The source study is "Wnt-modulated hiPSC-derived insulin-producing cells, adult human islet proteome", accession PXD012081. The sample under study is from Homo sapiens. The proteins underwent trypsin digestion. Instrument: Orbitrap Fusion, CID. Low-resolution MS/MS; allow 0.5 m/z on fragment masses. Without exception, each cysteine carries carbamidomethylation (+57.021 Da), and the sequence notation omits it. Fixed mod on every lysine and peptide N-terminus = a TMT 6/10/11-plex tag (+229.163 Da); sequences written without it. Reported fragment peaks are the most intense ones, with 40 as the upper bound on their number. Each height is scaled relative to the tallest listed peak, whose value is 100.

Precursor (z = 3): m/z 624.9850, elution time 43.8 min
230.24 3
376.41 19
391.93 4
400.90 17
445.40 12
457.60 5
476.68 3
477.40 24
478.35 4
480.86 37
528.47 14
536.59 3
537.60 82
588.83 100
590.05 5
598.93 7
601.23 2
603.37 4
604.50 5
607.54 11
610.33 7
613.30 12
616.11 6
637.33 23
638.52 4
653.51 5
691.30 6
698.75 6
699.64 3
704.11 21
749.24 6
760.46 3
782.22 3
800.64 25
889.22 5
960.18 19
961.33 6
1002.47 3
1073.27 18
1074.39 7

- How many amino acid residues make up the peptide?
  It has 12 residues.

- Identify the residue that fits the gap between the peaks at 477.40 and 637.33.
  The separation is 159.93, consistent with cysteine (C) with carbamidomethylation at residue mass 160.03.

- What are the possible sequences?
  DAETNEAIYCTK
Assignment confidence: high

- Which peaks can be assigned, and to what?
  {"376.41": "y1+", "400.90": "y4++", "445.40": "b6++", "477.40": "y2+", "478.35": "y2+ isotope", "480.86": "b7++", "528.47": "b8-H2O++", "537.60": "b8++", "637.33": "y3+", "638.52": "y3+ isotope", "698.75": "b10++", "760.46": "b5+", "800.64": "y4+"}

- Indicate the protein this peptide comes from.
  Ral GTPase-activating protein subunit alpha-1 (RALGAPA1, Q6GYQ0), residues 284 to 295.

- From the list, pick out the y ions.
  y1, y2, y3 and y4.